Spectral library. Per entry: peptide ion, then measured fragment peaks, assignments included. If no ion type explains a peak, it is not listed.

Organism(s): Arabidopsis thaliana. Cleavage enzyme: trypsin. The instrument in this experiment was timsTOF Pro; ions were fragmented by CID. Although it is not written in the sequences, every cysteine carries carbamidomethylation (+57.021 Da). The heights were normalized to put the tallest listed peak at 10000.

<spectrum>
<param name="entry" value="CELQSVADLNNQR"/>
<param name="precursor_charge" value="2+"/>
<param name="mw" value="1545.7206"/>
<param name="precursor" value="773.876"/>
<x>290.079 385.159 403.170 531.227 531.275 618.256 620.342 627.319 644.357 699.326 759.380 764.874 830.425 1016.527 1144.580</x>
<ab>2901 2231 4478 3624 1610 2231 1761 1141 1979 2784 3557 7045 10000 8319 2835</ab>
<assignment>"b2" "b3-H2O" "b3" "b4" "y4" "b5" "y11-H2O^2" "y5-NH3" "y5" "b6-H2O" "y6" "precursor-H2O^2" "y7" "y9" "y10"</assignment>
</spectrum>
How sure: 0.90

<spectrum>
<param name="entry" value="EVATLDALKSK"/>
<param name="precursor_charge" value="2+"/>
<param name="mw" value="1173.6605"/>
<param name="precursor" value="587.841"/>
<x>201.123 282.142 300.161 330.171 345.219 383.201 387.741 401.215 413.244 429.270 438.270 457.325 473.781 475.324 496.286 514.288 514.319 523.324 546.360 579.320 643.395 661.396 774.484 875.528 928.543 946.569</x>
<ab>656 295 686 332 413 2065 686 1334 959 347 900 649 995 863 280 1438 391 1792 870 428 914 5942 7402 2905 1017 10000</ab>
<assignment>"a2" "b3-H2O" "b3" "int. TLD" "y3-NH3" "b4-H2O" "y7^2" "b4" "int. LDAL" "y8-H2O^2" "y8^2" "y4-H2O" "y9^2" "y4" "b5-H2O" "b5" "y10-H2O^2" "y10^2" "y5" "precursor-NH3^2" "y6-H2O" "y6" "y7" "y8" "y9-H2O" "y9"</assignment>
</spectrum>
How sure: 0.99

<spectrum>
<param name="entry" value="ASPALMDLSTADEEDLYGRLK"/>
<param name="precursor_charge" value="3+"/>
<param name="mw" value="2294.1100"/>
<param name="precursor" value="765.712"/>
<x>282.184 413.229 440.256 473.329 497.285 528.258 636.377 705.363 740.367 805.412 847.484 862.925 863.422 864.509 1060.542 1069.026 1237.624 1238.626 1496.741 1855.899 1968.975 2040.024 2137.051</x>
<ab>2085 957 360 1612 354 675 400 505 387 1580 406 655 1036 485 374 2477 478 518 328 10000 8765 6454 3146</ab>
<assignment>"int. PAL" "int. PALM" "b5" "y4" "y8^2" "int. PALMD" "y5" "y12^2" "y13-NH3^2" "y14^2" "y7-NH3" "y15^2" "y15^2 13C" "y7" "y19-NH3^2" "y19^2" "y10" "y10 13C" "y13" "y16" "y17" "y18" "y19"</assignment>
</spectrum>
How sure: 0.99